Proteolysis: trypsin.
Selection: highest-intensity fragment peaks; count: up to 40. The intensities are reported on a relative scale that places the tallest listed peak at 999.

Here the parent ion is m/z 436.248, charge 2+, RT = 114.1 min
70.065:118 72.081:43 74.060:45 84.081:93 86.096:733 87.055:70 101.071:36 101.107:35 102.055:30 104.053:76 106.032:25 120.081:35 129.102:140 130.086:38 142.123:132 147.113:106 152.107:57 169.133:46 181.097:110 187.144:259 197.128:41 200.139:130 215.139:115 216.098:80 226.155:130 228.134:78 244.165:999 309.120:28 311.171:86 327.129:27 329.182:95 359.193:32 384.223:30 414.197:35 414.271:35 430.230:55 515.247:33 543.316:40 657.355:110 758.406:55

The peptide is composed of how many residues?
8 amino acid residues.

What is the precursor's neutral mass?
870.481 Da = 2 × (m/z − 1.00728).

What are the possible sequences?
1. LTNIADPK, near certain, 99%

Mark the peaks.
{"147.113": "y1+", "244.165": "y2+", "359.193": "y3+", "430.230": "y4+", "543.316": "y5+", "657.355": "y6+", "758.406": "y7+", "215.139": "b2+", "329.182": "b3+", "129.102": "y1-H2O+", "130.086": "y1-NH3+", "226.155": "y2-H2O+", "197.128": "b2-H2O+", "311.171": "b3-H2O+", "187.144": "a2+", "200.139": "internal NI-CO", "216.098": "internal TN", "228.134": "internal NI", "414.197": "internal NIAD", "70.065": "Imm-P", "74.060": "Imm-T", "84.081": "Imm-K-NH3", "86.096": "Imm-L/I", "87.055": "Imm-N", "101.107": "Imm-K"}